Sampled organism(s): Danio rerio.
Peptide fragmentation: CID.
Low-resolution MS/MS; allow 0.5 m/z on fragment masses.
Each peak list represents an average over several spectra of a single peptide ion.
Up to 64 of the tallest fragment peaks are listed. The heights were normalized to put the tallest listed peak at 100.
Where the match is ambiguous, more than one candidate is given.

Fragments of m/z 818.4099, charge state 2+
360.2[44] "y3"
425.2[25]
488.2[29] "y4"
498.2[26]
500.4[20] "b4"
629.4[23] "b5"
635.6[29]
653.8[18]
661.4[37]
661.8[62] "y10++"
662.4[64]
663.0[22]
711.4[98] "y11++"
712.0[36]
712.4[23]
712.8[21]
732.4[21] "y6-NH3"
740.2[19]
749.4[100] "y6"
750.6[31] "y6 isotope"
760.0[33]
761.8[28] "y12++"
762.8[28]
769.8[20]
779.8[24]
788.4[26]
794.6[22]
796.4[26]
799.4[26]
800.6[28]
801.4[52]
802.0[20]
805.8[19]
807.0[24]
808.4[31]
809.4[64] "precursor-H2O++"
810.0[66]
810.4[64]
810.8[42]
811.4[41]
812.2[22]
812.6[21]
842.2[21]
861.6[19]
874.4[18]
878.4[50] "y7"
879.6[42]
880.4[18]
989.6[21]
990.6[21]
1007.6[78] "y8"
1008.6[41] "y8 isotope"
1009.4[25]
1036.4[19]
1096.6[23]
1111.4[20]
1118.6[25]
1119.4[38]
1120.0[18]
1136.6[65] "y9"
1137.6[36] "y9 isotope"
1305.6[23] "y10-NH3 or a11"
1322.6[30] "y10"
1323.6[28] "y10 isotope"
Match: ITVWEEENFQGKR
Chance of being right: 0.99
Mods: none | Molecular formula: C73H110N20O23 | Calculated mass: 1634.8053 Da | Explained intensity: 40% | Bond coverage: 9 of 12